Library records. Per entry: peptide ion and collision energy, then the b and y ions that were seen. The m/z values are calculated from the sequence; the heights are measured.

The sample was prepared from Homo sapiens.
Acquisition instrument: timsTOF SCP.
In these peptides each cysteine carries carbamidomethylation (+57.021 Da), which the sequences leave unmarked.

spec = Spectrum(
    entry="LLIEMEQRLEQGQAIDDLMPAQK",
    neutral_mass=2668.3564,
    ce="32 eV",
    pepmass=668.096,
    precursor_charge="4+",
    moz=[227.1754, 275.1714, 346.2085, 443.2613, 469.3021, 574.3018, 687.3858, 784.9087, 802.4128, 917.4397, 1013.5448, 1030.5238, 1568.8101],
    height=[23, 69, 56, 78, 30, 31, 27, 100, 20, 63, 41, 62, 56],
    annotation=["b2+", "y2+", "y3+", "y4+", "b4+", "y5+", "y6+", "b13++", "y7+", "y8+", "b8+", "y9+", "b13+"]
)

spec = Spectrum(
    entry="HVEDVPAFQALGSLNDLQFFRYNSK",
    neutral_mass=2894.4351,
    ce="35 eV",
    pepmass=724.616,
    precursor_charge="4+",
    moz=[374.6848, 481.2041, 512.2484, 545.2775, 580.2725, 677.3253, 716.3544, 748.3624, 772.8964, 816.4125, 844.9232, 895.4308, 901.4652, 936.9838, 961.4890],
    height=[76, 22, 68, 100, 66, 76, 69, 87, 72, 84, 79, 32, 55, 42, 44],
    annotation=["b7++", "b4+", "b9++", "y8++", "b5+", "b6+", "y11++", "b7+", "y12++", "y13++", "y14++", "b8+", "y15++", "y16++", "y7+"]
)

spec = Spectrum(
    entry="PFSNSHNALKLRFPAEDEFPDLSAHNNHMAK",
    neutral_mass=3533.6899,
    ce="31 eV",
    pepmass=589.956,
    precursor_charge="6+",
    moz=[349.1904, 392.6723, 428.1908, 446.2034, 461.7192, 486.2493, 561.7773, 619.2908, 667.8171, 670.2944, 683.3729, 741.3513, 756.9072, 784.3373, 851.3941, 922.4312, 962.9869, 1027.5082],
    height=[60, 21, 76, 44, 99, 52, 67, 62, 100, 51, 55, 59, 15, 36, 19, 7, 44, 27],
    annotation=["y3+", "b7++", "b8++", "b4+", "y8++", "y4+", "y10++", "y11++", "y12++", "b6+", "b12++", "y13++", "b13++", "b7+", "y7+", "y8+", "b17++", "b18++"]
)

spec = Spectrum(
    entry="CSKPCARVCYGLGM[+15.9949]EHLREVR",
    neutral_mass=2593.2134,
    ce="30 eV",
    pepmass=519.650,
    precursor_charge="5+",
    moz=[274.1874, 376.1649, 403.2299, 405.2407, 430.6969, 469.7620, 543.2797, 560.2465, 571.7904, 628.3324, 641.7781, 656.8431, 670.2888, 755.3416, 938.5167],
    height=[24, 36, 30, 24, 22, 22, 27, 43, 100, 28, 9, 18, 29, 15, 6],
    annotation=["y2+", "b3+", "y3+", "y6++", "b7++", "y7++", "y8++", "b9++", "y9++", "y10++", "b10++", "y11++", "b11++", "b13++", "y7+"]
)

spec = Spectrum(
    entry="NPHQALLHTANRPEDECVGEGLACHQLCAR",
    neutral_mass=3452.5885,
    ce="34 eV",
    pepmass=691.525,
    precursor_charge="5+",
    moz=[392.6978, 472.7131, 508.2317, 548.2576, 593.2844, 647.3293, 657.8057, 661.3416, 686.3165, 774.4257, 784.3882, 880.3873],
    height=[93, 63, 65, 81, 72, 62, 55, 18, 85, 100, 41, 51],
    annotation=["y6++", "y7++", "y8++", "b5+", "y10++", "y5+", "y11++", "b6+", "y12++", "b7+", "y6+", "y15++"]
)